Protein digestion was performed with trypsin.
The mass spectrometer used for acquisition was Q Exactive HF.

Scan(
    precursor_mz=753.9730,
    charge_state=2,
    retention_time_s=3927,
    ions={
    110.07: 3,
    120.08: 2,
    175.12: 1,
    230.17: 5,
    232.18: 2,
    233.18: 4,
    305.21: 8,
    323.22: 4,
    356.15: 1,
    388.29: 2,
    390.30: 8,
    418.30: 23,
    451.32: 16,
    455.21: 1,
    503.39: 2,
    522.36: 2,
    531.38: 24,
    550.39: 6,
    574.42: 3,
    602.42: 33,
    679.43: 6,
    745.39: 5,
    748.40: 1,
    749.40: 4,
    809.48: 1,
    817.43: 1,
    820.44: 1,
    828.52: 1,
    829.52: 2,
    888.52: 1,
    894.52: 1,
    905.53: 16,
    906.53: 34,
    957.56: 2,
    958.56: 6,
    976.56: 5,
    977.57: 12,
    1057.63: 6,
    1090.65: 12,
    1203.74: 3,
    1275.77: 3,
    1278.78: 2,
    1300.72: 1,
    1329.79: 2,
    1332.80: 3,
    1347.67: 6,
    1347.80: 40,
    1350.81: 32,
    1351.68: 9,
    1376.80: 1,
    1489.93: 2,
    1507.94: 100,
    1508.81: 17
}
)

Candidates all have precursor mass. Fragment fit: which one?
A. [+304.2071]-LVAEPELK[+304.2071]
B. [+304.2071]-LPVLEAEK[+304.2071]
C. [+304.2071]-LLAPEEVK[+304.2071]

Answer: C
Tally of matched b and y ions: 2 for A, 2 for B and 10 for C.

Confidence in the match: almost certain, 99%
Peak labels: 451.32: y1 | 550.39: y2 | 679.43: y3 | 905.53: y5 | 976.56: y6 | 418.30: b1 | 531.38: b2 | 602.42: b3 | 828.52: b5 | 957.56: b6 | 958.56: y6-H2O | 390.30: a1 | 503.39: a2 | 574.42: a3 | 356.15: internal PEE | 455.21: internal PEEV | 305.21: tag ion